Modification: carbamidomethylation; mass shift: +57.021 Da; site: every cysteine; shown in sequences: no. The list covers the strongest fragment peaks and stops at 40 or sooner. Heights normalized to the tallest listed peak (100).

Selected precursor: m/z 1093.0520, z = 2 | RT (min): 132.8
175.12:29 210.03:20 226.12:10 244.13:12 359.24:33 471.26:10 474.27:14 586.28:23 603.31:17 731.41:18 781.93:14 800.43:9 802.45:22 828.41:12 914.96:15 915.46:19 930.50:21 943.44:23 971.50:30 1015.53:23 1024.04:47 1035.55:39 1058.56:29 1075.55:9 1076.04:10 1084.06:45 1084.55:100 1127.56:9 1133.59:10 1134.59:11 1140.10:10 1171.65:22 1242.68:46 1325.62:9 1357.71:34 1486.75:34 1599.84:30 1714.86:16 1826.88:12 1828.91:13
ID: N[+0.9840]KLNDLEDALQQAKEDLAR, probability 90%
Modified residues: deamidation on N1; Calculated mass: 2184.1022 Da; Bond coverage: 17 of 18; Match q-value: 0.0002; Protein: Keratin, type II cytoskeletal 1 (KRT1, P04264); Position in protein: 442-460; Organism: Homo sapiens; Observed mass: 2184.089 Da; Residues the ladder does not order: L17-A18
Fragment assignments: 1084.55: precursor-17^2 | 1242.68: y11 | 1084.06: precursor-18^2 | 1035.55: y18^2 | 1357.71: y12 | 1486.75: y13 | 359.24: y3 | 971.50: y17^2 | 1599.84: y14 | 175.12: y1 | 1058.56: y9 | 943.44: b8 | 586.28: b5 | 802.45: y7 | 1171.65: y10 | 930.50: y8 | 915.46: y16^2 13C | 731.41: y6 | 603.31: y5 | 1714.86: y15 | 914.96: y16^2 | 474.27: y4 | 1828.91: y16 | 1826.88: b16 | 244.13: b2 | 828.41: b7 | 471.26: b4 | 226.12: b2-18 | 800.43: y14^2 | 1127.56: b10

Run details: This sample is of Homo sapiens origin. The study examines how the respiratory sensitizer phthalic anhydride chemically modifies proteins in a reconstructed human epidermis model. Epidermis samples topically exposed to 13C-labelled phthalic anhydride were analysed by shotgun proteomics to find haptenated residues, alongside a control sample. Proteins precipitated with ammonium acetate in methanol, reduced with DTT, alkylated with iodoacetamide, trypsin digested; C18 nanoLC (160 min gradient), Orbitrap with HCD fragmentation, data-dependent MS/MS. Sample conditions: material: reconstructed human epidermis. The digestion used trypsin. The instrument used was Q Exactive HF.